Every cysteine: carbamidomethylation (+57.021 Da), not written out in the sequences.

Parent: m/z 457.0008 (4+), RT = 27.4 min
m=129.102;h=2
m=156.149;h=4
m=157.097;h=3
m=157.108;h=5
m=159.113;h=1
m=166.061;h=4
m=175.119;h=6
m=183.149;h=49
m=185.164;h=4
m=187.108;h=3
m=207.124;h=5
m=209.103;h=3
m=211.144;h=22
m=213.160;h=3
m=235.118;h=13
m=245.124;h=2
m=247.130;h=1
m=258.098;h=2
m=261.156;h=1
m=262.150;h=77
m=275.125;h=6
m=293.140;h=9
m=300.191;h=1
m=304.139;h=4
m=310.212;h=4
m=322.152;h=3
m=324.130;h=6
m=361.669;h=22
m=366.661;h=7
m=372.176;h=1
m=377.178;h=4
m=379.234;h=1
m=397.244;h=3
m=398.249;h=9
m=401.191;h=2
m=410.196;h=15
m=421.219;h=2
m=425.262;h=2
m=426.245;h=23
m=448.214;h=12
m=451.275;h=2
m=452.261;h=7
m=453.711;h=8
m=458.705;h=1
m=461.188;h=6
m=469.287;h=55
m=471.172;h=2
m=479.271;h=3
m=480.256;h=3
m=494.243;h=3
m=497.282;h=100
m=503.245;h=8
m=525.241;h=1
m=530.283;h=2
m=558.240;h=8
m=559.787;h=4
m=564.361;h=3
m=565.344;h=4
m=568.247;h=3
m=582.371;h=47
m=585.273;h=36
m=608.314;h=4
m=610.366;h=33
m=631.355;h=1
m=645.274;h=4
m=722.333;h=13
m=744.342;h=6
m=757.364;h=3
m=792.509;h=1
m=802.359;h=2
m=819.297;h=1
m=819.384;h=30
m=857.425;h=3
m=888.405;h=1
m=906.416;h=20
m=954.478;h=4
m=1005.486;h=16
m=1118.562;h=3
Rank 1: RPTAAIPIVSPHHADSR (prob. 0.99)
Modified residues: none | Explained intensity: 92%
Fragment matches: y1-18 157.108, int(VS-28) 159.113, y1 175.119, int(IP-28) 183.149, int(IV-28) 185.164, int(VS) 187.108, int(PH-28) 207.124, int(HA) 209.103, int(IP) 211.144, int(IV) 213.160, int(PH) 235.118, y2-17 245.124, int(HH-28) 247.130, y2 262.150, int(HH) 275.125, y5^2 293.140, int(IVS) 300.191, int(SPH-18) 304.139, int(PIV) 310.212, int(SPH) 322.152, int(HAD) 324.130, y6^2 361.669, int(PHH) 372.176, y3 377.178, int(PIVS) 397.244, a4 398.249, y7-18^2 401.191, y7^2 410.196, int(VSPH) 421.219, b4 426.245, y4 448.214, y8^2 453.711, int(HHAD) 461.188, a5 469.287, b5-18 479.271, b5-17 480.256, y9-18^2 494.243, b5 497.282, y9^2 503.245, int(PHHAD) 558.240, y10^2 559.787, y5-17 568.247, a6 582.371, y5 585.273, y11^2 608.314, b6 610.366, int(PIVSPH) 631.355, int(PHHADS) 645.274, y6 722.333, y7-17 802.359, y7 819.384, y8-18 888.405, y8 906.416, y9 1005.486, y10 1118.562

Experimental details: The protease used was trypsin. The spectra were recorded on Orbitrap Fusion.